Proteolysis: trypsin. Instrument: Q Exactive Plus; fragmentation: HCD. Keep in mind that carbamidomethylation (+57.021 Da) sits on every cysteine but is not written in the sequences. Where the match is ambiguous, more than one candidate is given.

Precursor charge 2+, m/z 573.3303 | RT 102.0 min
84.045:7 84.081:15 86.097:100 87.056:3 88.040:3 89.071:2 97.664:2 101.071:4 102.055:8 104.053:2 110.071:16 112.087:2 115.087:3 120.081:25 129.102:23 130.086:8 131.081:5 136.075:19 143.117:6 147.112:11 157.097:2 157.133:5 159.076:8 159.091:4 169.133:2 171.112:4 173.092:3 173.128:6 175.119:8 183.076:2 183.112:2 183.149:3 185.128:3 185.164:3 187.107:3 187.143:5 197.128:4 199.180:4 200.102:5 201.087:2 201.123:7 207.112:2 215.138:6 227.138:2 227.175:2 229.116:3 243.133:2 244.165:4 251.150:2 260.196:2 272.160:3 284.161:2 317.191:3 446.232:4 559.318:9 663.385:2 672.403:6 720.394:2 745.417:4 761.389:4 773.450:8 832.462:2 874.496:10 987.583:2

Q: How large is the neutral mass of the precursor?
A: Using (m/z − 1.00728) × 2, the mass is 1144.646 Da.

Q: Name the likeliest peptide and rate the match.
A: SALTTLLEAAR [99%]

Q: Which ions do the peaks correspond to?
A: 84.045 is imm. E-H2O, 86.097 is imm. L/I, 102.055 is imm. E, 112.087 is imm. R-NH3, 131.081 is a(2), 159.076 is b(2), 175.119 is y(1), 244.165 is a(3), 272.160 is b(3), 317.191 is y(3), 446.232 is y(4), 559.318 is y(5), 672.403 is y(6), 773.450 is y(7), 874.496 is y(8), 987.583 is y(9)

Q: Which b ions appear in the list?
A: b2 and b3.

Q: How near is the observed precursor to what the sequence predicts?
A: From the calculated m/z, 573.3299, an error of +0.7 ppm follows.

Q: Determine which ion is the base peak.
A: m/z 86.097 is imm. L/I: the immonium ion of leucine or isoleucine.